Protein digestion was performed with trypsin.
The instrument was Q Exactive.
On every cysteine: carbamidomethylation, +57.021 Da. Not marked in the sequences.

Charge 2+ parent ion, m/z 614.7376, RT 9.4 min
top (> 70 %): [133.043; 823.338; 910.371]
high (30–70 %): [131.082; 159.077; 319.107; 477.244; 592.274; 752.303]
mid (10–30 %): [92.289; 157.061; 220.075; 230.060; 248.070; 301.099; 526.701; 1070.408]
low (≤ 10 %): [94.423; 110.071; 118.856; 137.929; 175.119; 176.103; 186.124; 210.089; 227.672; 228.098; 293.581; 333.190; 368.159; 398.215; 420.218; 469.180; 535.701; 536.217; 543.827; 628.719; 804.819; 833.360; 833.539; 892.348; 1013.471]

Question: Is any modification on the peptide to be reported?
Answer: Nope.

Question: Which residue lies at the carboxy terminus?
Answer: It is arginine (R).

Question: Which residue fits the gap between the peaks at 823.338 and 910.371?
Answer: The gap comes to 87.033. The residue that fits is serine (S), residue mass 87.032.

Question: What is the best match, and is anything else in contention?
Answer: SACSACDGSGTR
Posterior probability: 0.99

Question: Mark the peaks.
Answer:
175.12 y1
333.19 y3
420.22 y4
477.24 y5
592.27 y6
752.30 y7
823.34 y8
910.37 y9
1070.41 y10
535.70 y10++
159.08 b2
319.11 b3
892.35 y9-H2O
526.70 y10-H2O++
301.10 b3-H2O
131.08 a2
220.08 internal CS-CO
230.06 internal CS-H2O
248.07 internal CS
133.04 immonium C(cam)